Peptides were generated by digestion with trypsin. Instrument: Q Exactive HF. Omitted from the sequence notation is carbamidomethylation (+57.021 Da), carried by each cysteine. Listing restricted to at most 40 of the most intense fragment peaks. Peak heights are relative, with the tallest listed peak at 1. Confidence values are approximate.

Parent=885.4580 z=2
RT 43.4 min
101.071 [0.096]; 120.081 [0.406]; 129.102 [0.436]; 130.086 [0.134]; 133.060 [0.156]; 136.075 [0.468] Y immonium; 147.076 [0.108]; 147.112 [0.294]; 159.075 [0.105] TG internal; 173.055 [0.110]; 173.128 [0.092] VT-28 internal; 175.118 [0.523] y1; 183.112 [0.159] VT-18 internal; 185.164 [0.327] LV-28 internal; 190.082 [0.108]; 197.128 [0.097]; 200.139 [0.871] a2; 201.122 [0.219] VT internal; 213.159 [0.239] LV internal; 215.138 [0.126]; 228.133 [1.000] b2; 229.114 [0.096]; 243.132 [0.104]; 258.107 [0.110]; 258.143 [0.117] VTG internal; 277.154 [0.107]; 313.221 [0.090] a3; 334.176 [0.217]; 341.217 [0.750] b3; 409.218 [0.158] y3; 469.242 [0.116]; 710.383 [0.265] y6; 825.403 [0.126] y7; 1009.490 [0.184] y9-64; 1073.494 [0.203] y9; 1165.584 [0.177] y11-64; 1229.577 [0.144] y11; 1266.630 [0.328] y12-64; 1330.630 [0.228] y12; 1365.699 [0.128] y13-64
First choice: NILVTGVTM(ox)DTSIAYR (prob. 99%)
Cleavages seen: 9 of 15 | Measured neutral mass: 1768.901 Da | Order not fixed by the main ion series: N1-I2, G6-V7, T8-M9, T11-I13, A14-Y15